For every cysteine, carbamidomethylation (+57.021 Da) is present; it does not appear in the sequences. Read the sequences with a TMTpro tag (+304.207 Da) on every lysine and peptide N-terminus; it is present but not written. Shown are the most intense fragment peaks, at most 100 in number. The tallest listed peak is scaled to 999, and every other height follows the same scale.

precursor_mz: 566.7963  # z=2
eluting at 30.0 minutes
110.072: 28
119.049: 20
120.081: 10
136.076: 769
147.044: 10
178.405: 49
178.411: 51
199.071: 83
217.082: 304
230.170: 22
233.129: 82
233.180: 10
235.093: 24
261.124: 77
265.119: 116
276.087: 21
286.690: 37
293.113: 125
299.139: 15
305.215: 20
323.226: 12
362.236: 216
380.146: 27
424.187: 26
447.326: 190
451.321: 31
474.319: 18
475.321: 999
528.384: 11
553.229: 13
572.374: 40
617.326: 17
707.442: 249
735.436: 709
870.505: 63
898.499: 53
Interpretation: GIPYYES
Conf.: 0.95
Formula: C47[13C]7H78N8[15N]2O16; Calculated mass: 1131.5773 Da; Mass error: +0.7 ppm; Bond coverage: 5 of 6; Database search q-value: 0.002; Species: Homo sapiens; Neutral mass: 1131.578 Da; Order not shown by the fragments: E6-S7
Labelled peaks:
475.321,b2
136.076,Imm-Y
735.436,b4
217.082,y2-H2O
707.442,a4
362.236,b1
447.326,a2
293.113,int(YE)
265.119,int(YE-CO)
233.129,int(PY-CO)
261.124,int(PY)
870.505,a5
898.499,b5
572.374,b3
380.146,y3-H2O
424.187,int(PYY)
235.093,y2
305.215,cleaved tag
553.229,int(PYYE)

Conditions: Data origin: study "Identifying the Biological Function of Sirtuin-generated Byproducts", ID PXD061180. The sample under study is from Homo sapiens. Enzyme used for proteolysis: trypsin. The spectra come from Orbitrap Fusion Lumos, and fragmentation was by HCD.